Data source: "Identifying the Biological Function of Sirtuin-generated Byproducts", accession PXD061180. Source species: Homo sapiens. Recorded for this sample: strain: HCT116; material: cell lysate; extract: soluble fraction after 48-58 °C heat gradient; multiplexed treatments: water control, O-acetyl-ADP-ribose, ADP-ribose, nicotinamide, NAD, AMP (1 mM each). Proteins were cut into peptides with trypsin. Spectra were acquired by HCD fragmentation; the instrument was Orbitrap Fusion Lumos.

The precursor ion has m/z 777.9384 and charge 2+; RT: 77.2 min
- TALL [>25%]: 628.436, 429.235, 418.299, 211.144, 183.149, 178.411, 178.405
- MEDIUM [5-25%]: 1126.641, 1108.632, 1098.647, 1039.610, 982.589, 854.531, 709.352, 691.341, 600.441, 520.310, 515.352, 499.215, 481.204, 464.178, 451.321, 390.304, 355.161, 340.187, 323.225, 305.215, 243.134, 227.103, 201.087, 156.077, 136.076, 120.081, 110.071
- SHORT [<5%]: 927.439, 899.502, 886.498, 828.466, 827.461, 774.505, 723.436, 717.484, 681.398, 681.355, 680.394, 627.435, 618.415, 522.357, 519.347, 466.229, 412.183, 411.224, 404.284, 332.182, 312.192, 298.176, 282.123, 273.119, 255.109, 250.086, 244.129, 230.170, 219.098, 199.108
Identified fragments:
183.15  internal PL-CO
199.11  internal PE-CO
201.09  y2-H2O
211.14  internal PL
219.10  y2
227.10  internal PE
243.13  internal LE
255.11  internal QGS-H2O
273.12  internal QGS
298.18  internal SPL
305.22  intact tag
332.18  y3
340.19  internal LPE
355.16  internal PEQ
390.30  a1
411.22  y4-H2O
412.18  internal PEQG
418.30  b1
429.24  y4
499.22  internal PEQGS
515.35  b2
600.44  a3
628.44  b3
854.53  b5
927.44  y9
982.59  b6
1039.61  b7
1098.65  a8
1108.63  b8-H2O
1126.64  b8
Ranking:
1. [+304.2071]-LPLPEQGSPLEA (prob. 99%)
Mods: a TMTpro tag on the N-terminus
Chemical formula: C64[13C]7H116N14[15N]2O22
Calculated mass: 1553.8626 Da
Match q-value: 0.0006
Source protein: Paladin (PALD1, Q9ULE6)
Specificity: one end was not made by the enzyme